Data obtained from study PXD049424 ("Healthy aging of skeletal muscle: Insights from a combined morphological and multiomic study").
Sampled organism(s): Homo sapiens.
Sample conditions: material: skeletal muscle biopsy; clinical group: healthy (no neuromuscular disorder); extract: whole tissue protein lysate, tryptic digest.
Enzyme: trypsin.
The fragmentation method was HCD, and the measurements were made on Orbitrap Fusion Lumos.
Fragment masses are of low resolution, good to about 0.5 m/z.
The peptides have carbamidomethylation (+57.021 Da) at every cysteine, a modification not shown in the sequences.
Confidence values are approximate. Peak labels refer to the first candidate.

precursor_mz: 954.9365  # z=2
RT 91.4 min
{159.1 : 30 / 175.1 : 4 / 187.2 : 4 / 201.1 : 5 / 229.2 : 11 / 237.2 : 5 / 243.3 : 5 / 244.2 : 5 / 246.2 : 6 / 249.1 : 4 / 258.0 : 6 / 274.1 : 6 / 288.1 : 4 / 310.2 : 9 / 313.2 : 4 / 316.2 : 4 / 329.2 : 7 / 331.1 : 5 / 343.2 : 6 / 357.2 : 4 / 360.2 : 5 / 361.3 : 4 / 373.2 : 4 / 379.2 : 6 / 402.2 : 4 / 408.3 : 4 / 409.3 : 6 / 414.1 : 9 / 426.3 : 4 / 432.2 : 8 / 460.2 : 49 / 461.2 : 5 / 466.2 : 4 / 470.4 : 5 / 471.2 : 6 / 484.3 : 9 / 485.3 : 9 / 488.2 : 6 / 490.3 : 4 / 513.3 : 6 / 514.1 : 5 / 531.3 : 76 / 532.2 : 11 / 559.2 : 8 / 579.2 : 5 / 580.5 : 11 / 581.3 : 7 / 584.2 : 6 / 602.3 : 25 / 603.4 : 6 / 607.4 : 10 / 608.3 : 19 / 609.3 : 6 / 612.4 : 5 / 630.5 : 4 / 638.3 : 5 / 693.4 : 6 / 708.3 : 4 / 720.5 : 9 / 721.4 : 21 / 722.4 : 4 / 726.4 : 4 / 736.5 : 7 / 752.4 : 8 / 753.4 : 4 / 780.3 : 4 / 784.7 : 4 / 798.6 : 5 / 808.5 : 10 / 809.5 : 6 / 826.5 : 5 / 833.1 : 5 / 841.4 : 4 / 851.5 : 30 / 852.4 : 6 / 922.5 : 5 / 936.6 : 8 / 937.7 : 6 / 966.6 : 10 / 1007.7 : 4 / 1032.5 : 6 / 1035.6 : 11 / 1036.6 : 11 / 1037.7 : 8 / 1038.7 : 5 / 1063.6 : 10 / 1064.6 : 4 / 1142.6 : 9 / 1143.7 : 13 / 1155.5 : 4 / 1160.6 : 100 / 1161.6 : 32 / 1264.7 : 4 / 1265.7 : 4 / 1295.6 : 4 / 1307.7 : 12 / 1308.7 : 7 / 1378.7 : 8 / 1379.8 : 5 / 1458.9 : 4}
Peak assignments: y2 at 310.2 | y5 at 638.3 | y7 at 752.4 | y8 at 851.5 | y8²⁺ at 426.3 | y9 at 966.6 | y10 at 1063.6 | y11 at 1160.6 | y12 at 1307.7 | y13 at 1378.7 | b2 at 274.1 | b3 at 460.2 | b4 at 531.3 | b5 at 602.3 | y11-H2O at 1142.6 | b4-H2O at 513.3 | b5-H2O at 584.2 | a2 at 246.2 | a3 at 432.2 | a6 at 721.4 | W immonium at 159.1 | b3 13C at 461.2 | b4 13C at 532.2 | b5 13C at 603.4 | y7 13C at 753.4 | y8 13C at 852.4 | y10 13C at 1064.6 | y11 13C at 1161.6 | y12 13C at 1308.7 | y13 13C at 1379.8
Assignment: [Formyl]-NMWAAFPPDVGGNVDYK (fairly confident)
Mass error: +3.8 ppm
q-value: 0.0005
Protein: Myosin regulatory light chain 11 (MYL11, Q96A32)
Taxon: Homo sapiens
Neutral mass: 1907.858 Da
Stretches of unproven order: N1-M2, N13-D15, Y16-K17